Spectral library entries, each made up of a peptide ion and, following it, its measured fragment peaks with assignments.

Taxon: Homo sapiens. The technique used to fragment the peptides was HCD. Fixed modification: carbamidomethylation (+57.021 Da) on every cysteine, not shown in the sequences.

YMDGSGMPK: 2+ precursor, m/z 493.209
101.072[6.97%]
102.056[4.80%]
104.054[8.27%] = Imm-M
110.072[20.12%]
112.088[6.39%]
116.071[5.86%]
119.050[5.23%]
120.081[39.89%]
129.103[55.62%] = y1-H2O
130.066[8.79%]
130.087[15.01%] = y1-NH3
136.076[100.00%] = Imm-Y
141.103[4.57%]
147.113[15.87%] = y1
155.082[5.35%]
158.093[5.63%]
159.092[12.71%]
169.098[6.47%]
171.149[11.57%]
173.129[6.48%]
174.092[6.15%]
175.120[23.91%]
187.145[7.01%]
197.129[8.29%]
201.124[6.17%]
212.103[14.84%]
219.113[90.53%]
221.549[14.34%]
226.156[17.76%] = y2-H2O
232.141[7.57%]
233.165[5.53%]
244.166[86.33%] = y2
247.109[4.71%]
267.117[56.01%] = a2
270.146[4.77%]
295.112[4.91%] = b2
304.163[12.24%]
325.188[5.59%]
372.152[11.36%]
432.229[4.85%] = y4
471.913[8.09%]
503.193[5.52%]
514.275[6.78%]
545.269[25.71%]
568.347[5.13%]
569.351[8.65%]
576.282[18.95%] = y6
582.256[5.18%]
585.311[9.18%]
607.310[5.79%]
629.373[4.72%]
640.387[4.88%]
650.825[10.19%]
655.864[4.73%]
682.825[4.52%]
691.310[56.10%] = y7
697.281[7.38%]
758.434[5.62%]
769.429[4.67%]
786.432[6.52%]
787.433[11.74%]
798.326[5.63%]
822.352[20.41%] = y8
829.492[4.74%]
Confidence: firm, 99%

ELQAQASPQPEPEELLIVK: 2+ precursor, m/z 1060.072
147.114[5.45%] = y1
197.130[3.17%]
200.105[13.54%] = int(QA)
215.141[4.46%] = a2
225.125[7.62%] = b2-H2O
226.121[8.51%] = int(PQ)
242.152[5.09%] = int(LQ)
246.183[8.89%] = y2
271.142[3.76%] = int(AQA)
310.153[3.17%]
311.137[7.87%]
328.164[10.01%] = int(QAQ)
341.184[4.81%]
353.185[38.33%] = b3-H2O
356.148[3.17%] = int(EPE)
358.174[4.02%] = int(AQAS)
359.268[8.08%] = y3
371.195[22.31%] = b3
382.175[6.71%]
424.222[18.52%] = b4-H2O
425.219[3.75%]
441.251[6.36%] = int(LQAQ)
442.233[16.24%] = b4
452.222[4.11%]
459.263[4.48%]
462.249[3.76%]
469.225[4.89%]
472.355[6.72%] = y4
513.271[4.79%]
552.282[8.37%] = b5-H2O
553.267[4.18%] = b5-NH3
570.294[12.99%] = b5
582.319[4.82%] = int(PEELL)
585.440[3.87%] = y5
600.302[6.05%]
623.321[13.72%] = b6-H2O
624.316[8.26%]
641.331[22.13%] = b6
693.335[4.01%]
695.327[4.02%] = int(PEPEEL)
696.402[6.29%] = y12 2+
710.352[11.85%] = b7-H2O
711.341[10.43%] = b7-NH3
728.362[19.07%] = b7
808.409[6.71%]
920.447[3.97%]
921.499[6.59%]
940.579[22.95%] = y8
942.524[9.94%]
953.478[4.91%] = b9
1020.565[4.33%]
1033.520[7.72%]
1146.612[8.32%]
1166.677[53.03%] = y10
1245.692[6.15%]
1246.678[4.13%]
1277.718[4.64%] = y11-NH3
1391.790[100.00%] = y12
1478.823[40.28%] = y13
1549.863[24.78%] = y14
1660.923[5.18%]
1661.896[3.35%]
1677.926[4.28%] = y15
1748.961[4.25%] = y16
Confidence: firm, 99%

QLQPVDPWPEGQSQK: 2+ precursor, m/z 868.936
129.067[2.54%]
147.114[2.72%] = y1
159.093[1.32%] = Imm-W
169.135[13.48%] = int(PV-CO)
196.146[5.17%]
197.130[16.35%] = int(PV)
207.115[1.25%]
214.157[15.39%] = a2
224.141[10.01%] = b2-H2O
225.125[10.22%] = b2-NH3
242.152[25.24%] = b2
256.145[4.42%] = int(PW-CO)
259.178[1.16%]
280.167[1.17%]
284.140[2.93%] = int(PW)
312.158[28.20%] = int(PVD)
324.204[1.42%]
325.189[4.42%] = int(QPV)
352.201[24.02%] = b3-H2O
353.183[18.12%] = b3-NH3
362.206[6.92%] = y3
370.211[45.31%] = b3
412.187[3.83%] = int(PEGQ)
422.203[4.27%]
423.190[5.81%]
440.217[3.33%] = int(QPVD)
450.239[3.90%] = b4-NH3
490.271[1.11%] = y4
521.313[2.49%]
528.759[2.19%] = y9 2+
529.267[1.18%]
547.287[12.74%] = y5
548.314[1.23%] = b5-H2O
549.308[2.75%] = b5-NH3
566.336[1.19%] = b5
567.298[2.81%]
586.278[3.73%] = y10 2+
595.290[4.14%] = int(PVDPW)
627.275[1.34%] = int(PEGQSQ)
663.350[17.74%] = b6-H2O
676.329[2.93%] = y6
678.330[2.38%]
681.360[3.32%] = b6
684.336[14.86%] = y12 2+
695.318[1.35%] = int(PWPEGQ)
739.362[16.67%] = y13-H2O 2+
748.365[4.11%] = y13 2+
755.373[3.61%] = y7-H2O
756.362[4.32%] = y7-NH3
773.384[77.78%] = y7
859.935[14.75%] = precursor-H2O 2+
959.463[6.25%] = y8
964.486[1.30%] = b8
1006.465[1.37%]
1038.503[2.30%] = y9-H2O
1039.504[3.03%] = y9-NH3
1056.519[100.00%] = y9
1171.547[24.78%] = y10
1270.611[3.28%] = y11
1349.657[2.63%] = y12-H2O
1367.670[81.40%] = y12
1477.733[1.19%] = y13-H2O
1478.702[6.04%] = y13-NH3
1495.722[1.28%] = y13
Confidence: firm, 99%

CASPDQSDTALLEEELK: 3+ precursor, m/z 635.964
101.071[8.26%] = Imm-Q
102.055[7.21%] = Imm-E
120.081[19.54%]
129.102[20.39%] = y1-H2O
130.086[11.27%] = y1-NH3
131.070[7.68%]
133.043[6.84%] = a1
133.086[100.00%]
136.076[18.79%]
141.066[5.06%]
147.113[21.70%] = y1
157.134[4.64%] = int(AL-CO)
173.092[6.83%] = int(TA)
173.128[4.23%]
177.113[23.82%]
185.129[4.22%] = int(AL)
199.071[5.72%]
199.180[6.98%] = int(LL-CO)
204.080[15.97%] = a2
213.087[7.52%] = int(PD)
215.139[4.55%] = int(LE-CO)
227.176[5.00%] = int(LL)
232.075[18.63%] = b2
241.081[4.90%] = int(EE-H2O)
243.134[9.17%] = int(LE)
259.091[7.04%] = int(EE)
260.197[16.86%] = y2
286.104[9.39%]
300.121[4.24%] = int(SPD)
319.107[26.64%] = b3
330.126[5.64%]
341.146[8.33%] = int(PDQ)
371.229[6.62%] = y3-H2O
372.178[5.77%] = int(LEE)
373.642[5.33%]
388.135[6.12%] = int(EEE)
389.238[7.11%] = y3
422.153[4.15%]
428.180[5.62%] = int(SPDQ)
463.672[4.35%]
472.675[14.07%]
481.679[10.96%]
500.272[4.20%] = y4-H2O
501.217[7.48%] = int(LEEE)
508.192[7.75%]
508.275[4.70%]
518.282[14.50%] = y4
531.187[9.79%] = b5
543.204[9.04%] = int(PDQSD)
548.211[7.45%]
614.302[5.15%]
629.315[6.93%] = y5-H2O
647.325[35.47%] = y5
659.243[10.21%] = b6
674.403[5.06%]
760.409[47.05%] = y6
861.296[6.25%]
873.492[34.86%] = y7
944.337[7.29%] = b9-H2O
944.525[14.33%] = y8
1015.374[6.06%] = b10-H2O
1033.388[7.23%] = b10
1045.578[6.65%] = y9
1160.612[4.21%] = y10
Confidence: firm, 99%

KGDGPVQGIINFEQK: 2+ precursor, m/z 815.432
120.081[35.30%] = Imm-F
129.066[6.64%]
129.102[100.00%] = y1-H2O
130.086[26.90%] = y1-NH3
136.075[64.89%]
140.071[10.69%]
147.112[38.84%] = y1
155.081[3.83%] = int(GP)
169.133[10.59%]
175.119[12.40%]
185.092[7.24%]
186.124[8.57%] = b2
201.123[6.52%]
210.024[6.06%]
213.086[12.52%]
226.155[11.35%]
228.134[10.26%] = int(VQ)
232.075[6.70%]
239.150[8.62%]
240.133[14.31%]
244.165[36.87%]
257.161[30.79%] = y2-H2O
258.111[4.80%] = int(EQ)
258.144[47.36%] = y2-NH3
262.117[8.83%] = int(NF)
275.171[23.63%] = y2
283.139[5.83%] = b3-H2O
286.139[10.40%]
299.060[3.72%]
301.150[20.29%] = b3
336.118[6.65%]
355.068[6.46%]
358.172[8.21%] = b4
369.176[8.58%] = int(DGPV)
386.203[24.35%] = y3-H2O
391.160[7.79%] = int(NFE)
404.214[9.92%] = y3
526.298[12.78%] = a6
551.282[13.40%] = y4
554.295[11.99%] = b6
648.298[6.45%] = y5-NH3
665.320[20.91%] = y5
682.352[11.47%] = b7
739.377[14.93%] = b8
778.409[15.41%] = y6
806.929[10.80%]
807.420[7.29%]
824.459[8.69%] = a9
835.425[3.74%] = b9-NH3
852.456[29.47%] = b9
941.501[19.73%]
948.512[23.85%] = y8
965.536[25.46%] = b10
1014.593[7.12%]
1059.551[11.00%] = y9-NH3
1069.561[5.71%]
1076.573[9.63%] = y9
1079.579[22.27%] = b11
1172.547[7.97%]
1226.659[7.87%] = b12
1329.717[7.62%] = y12
1355.695[14.27%] = b13
1484.749[6.29%] = y14-NH3
1501.763[5.76%] = y14
Confidence: firm, 99%